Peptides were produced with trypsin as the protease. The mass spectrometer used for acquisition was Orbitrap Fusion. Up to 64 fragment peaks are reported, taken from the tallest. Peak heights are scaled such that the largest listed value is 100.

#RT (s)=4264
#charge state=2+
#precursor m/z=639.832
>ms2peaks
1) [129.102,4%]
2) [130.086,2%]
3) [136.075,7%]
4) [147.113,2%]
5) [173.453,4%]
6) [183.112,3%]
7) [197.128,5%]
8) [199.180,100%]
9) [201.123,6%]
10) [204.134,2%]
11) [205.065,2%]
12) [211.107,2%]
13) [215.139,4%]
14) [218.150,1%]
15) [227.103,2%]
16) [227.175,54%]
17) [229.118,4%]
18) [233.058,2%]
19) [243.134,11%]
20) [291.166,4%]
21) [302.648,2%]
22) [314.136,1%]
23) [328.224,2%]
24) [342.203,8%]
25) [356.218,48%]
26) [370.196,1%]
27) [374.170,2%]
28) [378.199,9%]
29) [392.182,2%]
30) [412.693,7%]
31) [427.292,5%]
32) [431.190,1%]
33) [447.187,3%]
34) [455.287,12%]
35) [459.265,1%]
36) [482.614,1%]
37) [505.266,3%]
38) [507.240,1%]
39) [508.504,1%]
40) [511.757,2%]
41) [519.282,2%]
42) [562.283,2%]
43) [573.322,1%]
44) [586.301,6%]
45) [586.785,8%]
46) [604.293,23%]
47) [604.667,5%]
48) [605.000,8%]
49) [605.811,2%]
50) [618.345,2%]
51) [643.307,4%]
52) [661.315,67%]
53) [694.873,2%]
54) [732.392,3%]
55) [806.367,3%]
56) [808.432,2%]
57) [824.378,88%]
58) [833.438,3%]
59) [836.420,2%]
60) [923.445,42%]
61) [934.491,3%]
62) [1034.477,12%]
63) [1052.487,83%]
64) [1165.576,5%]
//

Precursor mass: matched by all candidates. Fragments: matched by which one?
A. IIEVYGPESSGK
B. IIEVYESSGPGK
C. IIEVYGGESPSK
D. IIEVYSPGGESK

Best fit: A
Matched b and y ions by option: 17 for A, 12 for B, 14 for C and 11 for D.

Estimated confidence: confident
Ions assigned: 147.113 [y1] | 204.134 [y2] | 291.166 [y3] | 378.199 [y4] | 507.240 [y5] | 604.293 [y6] | 302.648 [y6^2] | 661.315 [y7] | 824.378 [y8] | 412.693 [y8^2] | 923.445 [y9] | 1052.487 [y10] | 1165.576 [y11] | 227.175 [b2] | 356.218 [b3] | 455.287 [b4] | 618.345 [b5] | 129.102 [y1-18] | 130.086 [y1-17] | 643.307 [y7-18] | 806.367 [y8-18] | 1034.477 [y10-18] | 199.180 [a2] | 328.224 [a3] | 427.292 [a4] | 201.123 [int. EV-28] | 211.107 [int. EV-18] | 215.139 [int. IE-28] | 227.103 [int. PE] | 229.118 [int. EV] | 243.134 [int. IE] | 314.136 [int. PES] | 342.203 [int. IEV] | 374.170 [int. EVY-18] | 392.182 [int. EVY] | 447.187 [int. YGPE] | 505.266 [int. IEVY] | 136.075 [immonium Y]